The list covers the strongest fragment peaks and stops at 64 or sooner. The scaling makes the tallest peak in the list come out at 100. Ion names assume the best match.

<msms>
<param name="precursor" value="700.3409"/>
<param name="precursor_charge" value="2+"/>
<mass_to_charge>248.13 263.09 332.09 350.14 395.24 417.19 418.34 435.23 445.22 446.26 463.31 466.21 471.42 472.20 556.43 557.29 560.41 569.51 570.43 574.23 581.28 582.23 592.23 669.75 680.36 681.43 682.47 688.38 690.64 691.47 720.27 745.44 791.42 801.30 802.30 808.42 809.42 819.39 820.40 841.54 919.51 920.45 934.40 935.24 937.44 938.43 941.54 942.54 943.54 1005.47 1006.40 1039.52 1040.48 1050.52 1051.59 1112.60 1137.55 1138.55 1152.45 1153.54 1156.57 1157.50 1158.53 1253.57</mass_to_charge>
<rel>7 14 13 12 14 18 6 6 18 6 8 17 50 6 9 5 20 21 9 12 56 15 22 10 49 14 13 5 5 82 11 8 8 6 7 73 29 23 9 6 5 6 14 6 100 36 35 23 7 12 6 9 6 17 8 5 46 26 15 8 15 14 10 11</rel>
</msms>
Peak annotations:
- y2, 248.13
- b2, 263.09
- b3-H2O, 332.09
- b3, 350.14
- y3, 395.24
- a4, 435.23
- b4-H2O, 445.22
- b4-H2O iso1, 446.26
- b4, 463.31
- y4, 466.21
- y10-H2O²⁺, 560.41
- y10²⁺, 569.51
- b5-H2O, 574.23
- y5, 581.28
- y5 iso1, 582.23
- b5, 592.23
- y6, 680.36
- y6 iso1, 681.43
- parent-H2O²⁺, 691.47
- b6, 720.27
- b7-H2O, 801.30
- b7-NH3, 802.30
- y7, 808.42
- y7 iso1, 809.42
- b7, 819.39
- b7 iso1, 820.40
- y8-H2O, 919.51
- y8-NH3, 920.45
- b8, 934.40
- b8 iso1, 935.24
- y8, 937.44
- y8 iso1, 938.43
- b9, 1005.47
- b9 iso1, 1006.40
- y9, 1050.52
- y9 iso1, 1051.59
- y10, 1137.55
- y10 iso1, 1138.55
- b10, 1152.45
- b10 iso1, 1153.54
- b11, 1253.57
Peptide: FDSLEQVDAFTK
Match confidence: 0.99
Mods: none
Chemical formula: C63H94N14O22
Monoisotopic mass: 1398.6667 Da
Share of listed intensity explained: 76%
Backbone bonds with an ion: 10 of 11
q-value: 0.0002
Order taken from the database: F1-D2

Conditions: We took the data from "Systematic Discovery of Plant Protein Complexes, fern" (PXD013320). The sample is from Ceratopteris richardii. Sample details: run type: fraction series; material: frond extract; extract: native extract, size exclusion chromatography. The digest was prepared with trypsin. The instrument used was Orbitrap Fusion. Low-resolution MS/MS; allow 0.5 m/z on fragment masses.